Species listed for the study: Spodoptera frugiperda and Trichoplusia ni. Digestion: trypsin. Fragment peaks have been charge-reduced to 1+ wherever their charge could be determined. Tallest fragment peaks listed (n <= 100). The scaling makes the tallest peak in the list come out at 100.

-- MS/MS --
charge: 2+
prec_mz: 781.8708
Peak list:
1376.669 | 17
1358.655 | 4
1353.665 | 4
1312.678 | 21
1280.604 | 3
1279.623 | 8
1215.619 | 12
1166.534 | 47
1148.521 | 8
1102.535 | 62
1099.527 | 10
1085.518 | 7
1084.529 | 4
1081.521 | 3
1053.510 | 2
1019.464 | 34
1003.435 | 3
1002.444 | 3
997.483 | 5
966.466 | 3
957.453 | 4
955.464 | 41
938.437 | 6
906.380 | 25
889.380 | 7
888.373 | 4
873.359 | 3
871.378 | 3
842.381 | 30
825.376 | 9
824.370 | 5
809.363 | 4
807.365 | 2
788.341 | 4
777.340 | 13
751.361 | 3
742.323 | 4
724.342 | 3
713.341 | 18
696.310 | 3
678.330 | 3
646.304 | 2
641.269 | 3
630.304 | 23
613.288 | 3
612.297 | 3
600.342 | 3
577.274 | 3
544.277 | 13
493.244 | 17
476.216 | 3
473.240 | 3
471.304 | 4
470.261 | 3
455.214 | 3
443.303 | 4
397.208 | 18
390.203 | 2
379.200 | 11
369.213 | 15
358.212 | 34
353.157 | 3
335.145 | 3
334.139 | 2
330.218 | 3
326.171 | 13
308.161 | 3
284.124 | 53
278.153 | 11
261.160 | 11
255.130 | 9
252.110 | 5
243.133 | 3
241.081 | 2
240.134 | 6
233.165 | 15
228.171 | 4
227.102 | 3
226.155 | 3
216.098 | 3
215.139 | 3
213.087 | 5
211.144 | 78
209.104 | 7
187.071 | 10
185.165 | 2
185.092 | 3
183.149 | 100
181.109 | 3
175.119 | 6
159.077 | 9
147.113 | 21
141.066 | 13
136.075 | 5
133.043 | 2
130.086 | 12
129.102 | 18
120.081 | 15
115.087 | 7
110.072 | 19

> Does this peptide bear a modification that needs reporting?
The answer is yes: oxidation on M8.

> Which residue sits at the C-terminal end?
Lysine, written K.

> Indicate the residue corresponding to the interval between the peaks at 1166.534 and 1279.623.
Subtraction gives 113.089, which matches the residue mass of leucine or isoleucine (L/I) (113.084).

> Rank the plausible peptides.
ADPLFLEM(ox)HNTMK - 99%

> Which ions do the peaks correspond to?
ion	m/z
y(1)	147.113
y(2)	278.153
y(3)	379.200
y(4)	493.244
y(5)	630.304
y(6)	777.340
y(7)	906.380
y(8)	1019.464
y(9)	1166.534
y(10)	1279.623
y(11)	1376.669
b(2)	187.071
b(3)	284.124
b(4)	397.208
b(5)	544.277
y(1)-H2O	129.102
y(1)-NH3	130.086
y(4)-NH3	476.216
y(5)-H2O	612.297
y(6)-CH4SO	713.341
y(7)-CH4SO	842.381
y(7)-H2O	888.373
y(8)-CH4SO	955.464
y(8)-NH3	1002.444
y(9)-CH4SO	1102.535
y(9)-H2O	1148.521
y(10)-CH4SO	1215.619
y(11)-CH4SO	1312.678
y(11)-H2O	1358.655
a(2)	159.077
a(4)	369.213
int. DPL	326.171
int. HNT-H2O	335.145
int. HNT	353.157
int. PLF	358.212
int. FLE	390.203
int. DPLF	473.240
int. PLFLE	600.342
imm H	110.072
imm F	120.081

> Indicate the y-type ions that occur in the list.
y1, y2, y3, y4, y5, y6, y7, y8, y9, y10 and y11.

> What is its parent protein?
LOW QUALITY PROTEIN: eIF-2-alpha kinase activator GCN1 (LOC118266886, A0A9R0EI93, Spodoptera frugiperda), residues 2375 to 2387; the same sequence is also encoded elsewhere (other genes: 1).

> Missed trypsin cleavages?
It has none.